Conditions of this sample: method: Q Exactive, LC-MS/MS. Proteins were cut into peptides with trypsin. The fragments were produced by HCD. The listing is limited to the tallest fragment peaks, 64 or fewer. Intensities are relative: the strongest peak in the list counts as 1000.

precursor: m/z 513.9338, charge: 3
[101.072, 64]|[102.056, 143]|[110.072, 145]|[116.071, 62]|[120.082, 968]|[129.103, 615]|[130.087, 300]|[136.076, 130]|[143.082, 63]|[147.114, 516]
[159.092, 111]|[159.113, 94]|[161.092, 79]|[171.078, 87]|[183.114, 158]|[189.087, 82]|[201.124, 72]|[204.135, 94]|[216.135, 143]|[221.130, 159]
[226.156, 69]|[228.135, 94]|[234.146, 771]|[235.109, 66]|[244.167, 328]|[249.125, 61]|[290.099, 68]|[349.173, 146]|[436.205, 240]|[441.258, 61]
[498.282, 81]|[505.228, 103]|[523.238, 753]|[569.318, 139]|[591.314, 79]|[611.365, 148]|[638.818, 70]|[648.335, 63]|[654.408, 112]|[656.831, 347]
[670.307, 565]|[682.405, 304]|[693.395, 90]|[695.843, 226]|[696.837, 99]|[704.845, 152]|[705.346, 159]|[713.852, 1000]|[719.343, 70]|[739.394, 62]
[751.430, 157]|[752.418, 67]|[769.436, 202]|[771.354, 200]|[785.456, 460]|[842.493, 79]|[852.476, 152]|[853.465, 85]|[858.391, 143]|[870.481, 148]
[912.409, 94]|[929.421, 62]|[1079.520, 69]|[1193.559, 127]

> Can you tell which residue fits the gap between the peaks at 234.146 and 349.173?
The distance between the peaks is 115.027, which fits the residue mass of aspartate (D), 115.027.

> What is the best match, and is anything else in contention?
INGRVAASTFSSDSK - secure, 99%

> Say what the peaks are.
ion	m/z
y1	147.114
y2	234.146
y3	349.173
y4	436.205
y5	523.238
y6	670.307
y7	771.354
y8	858.391
y9	929.421
y13(2+)	656.831
y14(2+)	713.852
b2	228.135
b4	441.258
b4(2+)	221.130
b6	611.365
b7	682.405
b8	769.436
b9	870.481
y1-18	129.103
y1-17	130.087
y2-18	216.135
y5-18	505.228
y14-18(2+)	704.845
y14-17(2+)	705.346
b8-18	751.430
b9-18	852.476
a7	654.408
a9	842.493
int. AA	143.082
int. ST-28	161.092
int. ST-18	171.078
int. ST	189.087
int. FS	235.109
int. TF	249.125
int. SSD	290.099
imm. F	120.082